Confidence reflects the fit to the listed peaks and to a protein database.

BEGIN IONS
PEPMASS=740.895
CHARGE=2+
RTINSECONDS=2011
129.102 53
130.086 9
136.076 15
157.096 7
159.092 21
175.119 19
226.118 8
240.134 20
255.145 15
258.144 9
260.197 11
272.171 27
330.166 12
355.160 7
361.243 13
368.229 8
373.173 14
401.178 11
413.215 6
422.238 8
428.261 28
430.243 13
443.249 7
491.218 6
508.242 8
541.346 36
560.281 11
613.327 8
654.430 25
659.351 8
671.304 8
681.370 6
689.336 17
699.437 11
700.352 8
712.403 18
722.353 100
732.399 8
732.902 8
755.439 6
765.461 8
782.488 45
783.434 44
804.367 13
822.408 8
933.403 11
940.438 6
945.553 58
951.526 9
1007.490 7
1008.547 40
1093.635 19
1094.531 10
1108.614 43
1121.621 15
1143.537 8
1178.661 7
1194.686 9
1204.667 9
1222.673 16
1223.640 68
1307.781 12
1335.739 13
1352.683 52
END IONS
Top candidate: KEDYYQILGVPR
Certainty: almost certain
Modified residues: none
Calculated mass: 1479.7722 Da
Share of listed intensity explained: 48%
Cleavages seen: 10 of 11
Measured neutral mass: 1479.775 Da
Peptide ends: one end was not made by the enzyme
Order taken from the database: G9-V10
Peaks accounted for: internal GV-CO 129.10, imm Y 136.08, internal GV 157.10, y1 175.12, b2-H2O 240.13, y2-NH3 255.15, b2 258.14, y2 272.17, b3-H2O 355.16, b3 373.17, y4 428.26, y5 541.35, y6 654.43, y7-NH3 765.46, y7 782.49, b7 940.44, y8 945.55, y9 1108.61, y10 1223.64, y11 1352.68

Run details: Enzymatic digestion was performed using trypsin. How were the spectra acquired? On Orbitrap Fusion Lumos, using HCD.